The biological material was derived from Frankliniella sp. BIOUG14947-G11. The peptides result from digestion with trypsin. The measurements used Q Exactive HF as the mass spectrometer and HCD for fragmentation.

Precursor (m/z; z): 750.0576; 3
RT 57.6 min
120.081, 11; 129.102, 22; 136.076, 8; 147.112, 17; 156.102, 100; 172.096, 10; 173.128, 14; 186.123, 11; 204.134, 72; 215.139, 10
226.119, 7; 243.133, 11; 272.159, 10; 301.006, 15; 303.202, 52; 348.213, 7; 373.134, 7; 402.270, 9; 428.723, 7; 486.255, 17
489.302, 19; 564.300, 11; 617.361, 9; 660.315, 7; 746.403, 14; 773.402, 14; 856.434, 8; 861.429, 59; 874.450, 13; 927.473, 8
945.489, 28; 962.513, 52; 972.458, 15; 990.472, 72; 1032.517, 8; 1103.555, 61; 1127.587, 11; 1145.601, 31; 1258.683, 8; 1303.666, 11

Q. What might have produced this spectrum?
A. DKEISSLTAK[+72.0211]LEDEQSVVGK, probability 0.90

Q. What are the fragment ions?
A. y1 = 147.112; y2 = 204.134; y3 = 303.202; y4 = 402.270; y5 = 489.302; y6 = 617.361; y7 = 746.403; y8 = 861.429; y9 = 990.472; y10 = 1103.555; y11 = 1303.666; b4 = 486.255; b6 = 660.315; b7 = 773.402; b8 = 874.450; b9 = 945.489; b10 = 1145.601; b11 = 1258.683; y1-18 = 129.102; y2-18 = 186.123; y9-18 = 972.458; b2-18 = 226.119; b8-18 = 856.434; b8-18^2 = 428.723; b9-18 = 927.473; b10-18 = 1127.587; b10-18^2 = 564.300; internal LT = 215.139; internal EI = 243.133; internal AK[+72.0211] = 272.159; internal DEQ = 373.134